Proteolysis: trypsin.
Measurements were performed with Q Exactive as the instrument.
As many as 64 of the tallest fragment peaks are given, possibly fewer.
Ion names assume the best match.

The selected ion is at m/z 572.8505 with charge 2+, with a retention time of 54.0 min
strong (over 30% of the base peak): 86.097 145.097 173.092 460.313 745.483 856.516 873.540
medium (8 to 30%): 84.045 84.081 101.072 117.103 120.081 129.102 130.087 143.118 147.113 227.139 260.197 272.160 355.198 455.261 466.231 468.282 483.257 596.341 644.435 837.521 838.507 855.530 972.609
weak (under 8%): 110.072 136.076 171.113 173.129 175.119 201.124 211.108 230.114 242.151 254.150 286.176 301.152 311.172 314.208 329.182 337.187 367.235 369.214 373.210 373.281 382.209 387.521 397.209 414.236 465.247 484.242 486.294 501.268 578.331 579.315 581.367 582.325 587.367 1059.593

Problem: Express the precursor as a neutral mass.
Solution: 1143.686 Da; that is (m/z − 1.00728) times 2.

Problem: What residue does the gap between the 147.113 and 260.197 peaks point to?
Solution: Here the gap is 113.084, a match for leucine or isoleucine (L/I) with its residue mass of 113.084.

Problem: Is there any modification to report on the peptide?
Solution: No modification to report.

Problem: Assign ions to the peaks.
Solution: y1 +K 147.113 | y2 +L 260.197 | y3 +I 373.281 | y4 +S 460.313 | y6 +AI 644.435 | y7 +T 745.483 | y8 +Q 873.540 | y9 +V 972.609 | b2 +TA 173.092 | b3 +V 272.160 | b5 +QT 501.268 | y1-H2O 129.102 | y1-NH3 130.087 | y6-NH3++ 314.208 | y8-H2O 855.530 | y8-NH3 856.516 | b3-H2O 254.150 | b4-H2O 382.209 | b5-H2O 483.257 | b5-NH3 484.242 | a2 145.097 | int AV-CO 143.118 | int AV 171.113 | int IS-CO 173.129 | int IS 201.124 | int QT 230.114 | int TAI 286.176 | int QTA 301.152 | int VQT-H2O 311.172 | int VQT 329.182 | int TAIS 373.210 | int QTAI 414.236 | immonium Q-NH3 84.045 | immonium K-NH3 84.081 | immonium L/I 86.097 | immonium Q 101.072

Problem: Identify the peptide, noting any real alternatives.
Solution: TAVQTAISILK
Reliability: high
Other possibilities: nothing close